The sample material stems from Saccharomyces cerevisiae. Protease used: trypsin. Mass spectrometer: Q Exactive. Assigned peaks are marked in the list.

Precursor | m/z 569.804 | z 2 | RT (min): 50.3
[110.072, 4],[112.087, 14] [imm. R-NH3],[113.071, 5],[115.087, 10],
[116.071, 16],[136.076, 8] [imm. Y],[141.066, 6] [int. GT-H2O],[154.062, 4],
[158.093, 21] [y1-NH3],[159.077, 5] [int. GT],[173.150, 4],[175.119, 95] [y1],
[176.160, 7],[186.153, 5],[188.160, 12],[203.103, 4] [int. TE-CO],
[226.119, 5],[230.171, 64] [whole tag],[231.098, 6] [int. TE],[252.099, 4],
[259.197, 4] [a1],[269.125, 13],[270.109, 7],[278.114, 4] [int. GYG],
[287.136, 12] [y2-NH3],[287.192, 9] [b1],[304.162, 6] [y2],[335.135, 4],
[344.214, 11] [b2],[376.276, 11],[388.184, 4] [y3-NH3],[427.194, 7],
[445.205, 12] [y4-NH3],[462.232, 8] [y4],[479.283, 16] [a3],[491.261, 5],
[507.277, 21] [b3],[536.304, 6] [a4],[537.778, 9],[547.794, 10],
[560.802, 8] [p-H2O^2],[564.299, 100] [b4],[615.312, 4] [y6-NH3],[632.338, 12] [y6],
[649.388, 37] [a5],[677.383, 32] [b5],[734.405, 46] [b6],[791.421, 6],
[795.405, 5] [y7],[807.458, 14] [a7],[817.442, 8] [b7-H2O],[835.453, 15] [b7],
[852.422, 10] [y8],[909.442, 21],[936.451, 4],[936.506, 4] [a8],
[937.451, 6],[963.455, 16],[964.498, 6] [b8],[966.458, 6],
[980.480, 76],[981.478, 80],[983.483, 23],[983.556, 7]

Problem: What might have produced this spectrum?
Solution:
1. [TMT6plex]-GGYGIGTER, very high, 99%

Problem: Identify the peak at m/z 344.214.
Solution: Assignment for m/z 344.214: b2, i.e. the first 2 residues (GG), charge 1+.